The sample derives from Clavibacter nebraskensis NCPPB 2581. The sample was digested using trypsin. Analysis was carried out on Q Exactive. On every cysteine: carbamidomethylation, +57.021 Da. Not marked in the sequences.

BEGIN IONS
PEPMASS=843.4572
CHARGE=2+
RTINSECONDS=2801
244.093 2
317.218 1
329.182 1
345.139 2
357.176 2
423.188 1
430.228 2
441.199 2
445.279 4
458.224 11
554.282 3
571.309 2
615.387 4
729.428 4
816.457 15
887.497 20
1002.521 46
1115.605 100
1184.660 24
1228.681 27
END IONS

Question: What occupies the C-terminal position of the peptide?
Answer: K (lysine).

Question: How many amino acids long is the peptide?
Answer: Residues: 17.

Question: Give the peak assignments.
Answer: 317.218 -> y3 +AVK; 445.279 -> y5 +GA; 615.387 -> y7 +GL; 729.428 -> y8 +N; 816.457 -> y9 +S; 887.497 -> y10 +A; 1002.521 -> y11 +D; 1115.605 -> y12 +L; 1228.681 -> y13 +I; 329.182 -> b3 +LTN; 458.224 -> b4 +E; 571.309 -> b5 +I; 441.199 -> b4-NH3; 554.282 -> b5-NH3; 430.228 -> a4; 244.093 -> internal NE; 345.139 -> internal TNE; 357.176 -> internal NEI

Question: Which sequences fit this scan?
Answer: LTNEILDASNGLGAAVK (confidence 99%)

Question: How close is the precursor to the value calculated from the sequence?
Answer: A theoretical m/z of 843.4571 puts the error at +0.2 ppm.

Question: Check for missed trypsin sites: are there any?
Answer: No missed sites.

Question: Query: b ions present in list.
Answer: b3, b4 and b5.